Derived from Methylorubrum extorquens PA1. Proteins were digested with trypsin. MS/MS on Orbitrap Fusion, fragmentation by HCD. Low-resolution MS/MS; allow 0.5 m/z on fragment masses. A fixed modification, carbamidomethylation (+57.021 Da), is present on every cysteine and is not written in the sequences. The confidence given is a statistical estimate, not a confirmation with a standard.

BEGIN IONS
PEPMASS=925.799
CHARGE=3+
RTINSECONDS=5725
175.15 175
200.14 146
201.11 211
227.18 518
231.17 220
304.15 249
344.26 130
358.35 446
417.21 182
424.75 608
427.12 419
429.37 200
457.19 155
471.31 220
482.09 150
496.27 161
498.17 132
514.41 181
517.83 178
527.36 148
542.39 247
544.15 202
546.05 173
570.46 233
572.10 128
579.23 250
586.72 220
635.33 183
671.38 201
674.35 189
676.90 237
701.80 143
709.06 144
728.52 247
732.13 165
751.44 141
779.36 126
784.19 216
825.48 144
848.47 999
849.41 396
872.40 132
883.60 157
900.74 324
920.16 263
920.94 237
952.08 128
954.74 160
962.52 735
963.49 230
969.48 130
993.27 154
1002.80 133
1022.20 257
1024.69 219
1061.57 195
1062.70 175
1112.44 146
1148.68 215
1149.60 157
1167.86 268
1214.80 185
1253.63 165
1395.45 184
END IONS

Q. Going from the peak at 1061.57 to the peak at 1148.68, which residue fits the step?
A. The gap comes to 87.11. The residue that fits is serine (S), residue mass 87.03.

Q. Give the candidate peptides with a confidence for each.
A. ILMVISDGAPVDDSTLSVNPGNYLER
Estimated confidence: firm

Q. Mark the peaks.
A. y1 (175.15); b2 (227.18); y2 (304.15); b3 (358.35); y3 (417.21); y7^2 (424.75); a4 (429.37); b4 (457.19); y8^2 (482.09); a5 (542.39); b5 (570.46); y6 (751.44); y7 (848.47); y7 iso1 (849.41); b9 (900.74); precursor-18^3 (920.16); y8 (962.52); y8 iso1 (963.49); y19^2 (1002.80); y9 (1061.57); y10 (1148.68); y10 iso1 (1149.60)